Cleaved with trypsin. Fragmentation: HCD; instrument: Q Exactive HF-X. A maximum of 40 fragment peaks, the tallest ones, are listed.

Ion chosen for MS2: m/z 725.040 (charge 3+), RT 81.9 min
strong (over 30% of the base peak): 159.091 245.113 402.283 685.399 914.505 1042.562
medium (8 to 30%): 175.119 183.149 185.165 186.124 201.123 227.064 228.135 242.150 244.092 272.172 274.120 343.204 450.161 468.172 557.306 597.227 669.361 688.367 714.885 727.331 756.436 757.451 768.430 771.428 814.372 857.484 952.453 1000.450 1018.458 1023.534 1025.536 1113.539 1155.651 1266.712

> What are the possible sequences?
QDGPSFLSWLQGTAPADVRK (99%)

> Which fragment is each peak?
- W immonium, 159.09
- internal-LS, 201.12
- b2-NH3, 227.06
- internal-LQ, 242.15
- b2, 244.09
- internal-SW, 274.12
- y6^2, 343.20
- y3, 402.28
- b5-NH3, 468.17
- y6, 685.40
- y13^2, 714.89
- y7, 756.44
- y14^2, 771.43
- b8-H2O, 814.37
- y8, 857.48
- y9, 914.51
- b9-H2O, 1000.45
- b9, 1018.46
- y10-NH3, 1025.54
- y10, 1042.56
- b10-H2O, 1113.54
- y11, 1155.65

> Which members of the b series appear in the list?
b2 and b9.

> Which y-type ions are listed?
y3, y6, y7, y8, y9, y10, y11, y13 and y14.

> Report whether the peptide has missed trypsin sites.
Uncut after R19; total 1.